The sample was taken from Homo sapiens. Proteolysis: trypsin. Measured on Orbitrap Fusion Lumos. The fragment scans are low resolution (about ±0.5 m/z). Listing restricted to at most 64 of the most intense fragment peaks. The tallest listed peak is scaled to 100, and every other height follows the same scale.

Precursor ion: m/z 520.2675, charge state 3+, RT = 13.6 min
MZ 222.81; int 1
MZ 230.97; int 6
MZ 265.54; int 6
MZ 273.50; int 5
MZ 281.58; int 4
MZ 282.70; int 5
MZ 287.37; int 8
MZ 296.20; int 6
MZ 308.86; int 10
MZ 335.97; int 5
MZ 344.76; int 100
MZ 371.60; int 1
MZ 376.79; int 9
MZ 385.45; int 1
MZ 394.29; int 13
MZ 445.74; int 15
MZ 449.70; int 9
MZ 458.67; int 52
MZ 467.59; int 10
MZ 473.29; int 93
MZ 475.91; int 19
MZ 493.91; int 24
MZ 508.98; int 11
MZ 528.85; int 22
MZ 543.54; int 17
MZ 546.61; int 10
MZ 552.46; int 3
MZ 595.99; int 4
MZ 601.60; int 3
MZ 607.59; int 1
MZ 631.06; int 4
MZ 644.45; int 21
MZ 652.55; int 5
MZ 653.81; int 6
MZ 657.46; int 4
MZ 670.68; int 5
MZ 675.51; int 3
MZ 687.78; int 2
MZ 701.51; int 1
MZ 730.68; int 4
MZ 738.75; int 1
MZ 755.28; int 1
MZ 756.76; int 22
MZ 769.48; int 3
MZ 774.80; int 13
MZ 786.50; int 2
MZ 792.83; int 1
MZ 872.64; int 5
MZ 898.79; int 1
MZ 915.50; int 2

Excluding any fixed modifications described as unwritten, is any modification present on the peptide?
Yes. Reportable: a TMT 6/10/11-plex tag on the N-terminus, phosphorylation on S8 and a TMT 6/10/11-plex tag on K9.

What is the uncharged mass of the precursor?
A neutral mass of 1557.781 Da follows from (m/z − 1.00728) × 3.

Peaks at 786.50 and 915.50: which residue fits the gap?
Observed difference: 129.00. Matching residue: glutamate (E). Residue mass: 129.04.

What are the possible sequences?
[TMT6plex]-RGEDVETS[Phospho]K[TMT6plex]
ID confidence: very strong, 98%

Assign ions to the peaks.
b_6++	458.67
b_7++	508.98
y_2 or b_8-H3PO4++	543.54
y_3-H3PO4	546.61
y_3	644.45
y_4-H3PO4	675.51
b_5	786.50
y_5	872.64
b_6	915.50

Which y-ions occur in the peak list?
y3 and y5.

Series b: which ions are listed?
b5, b6 and b7.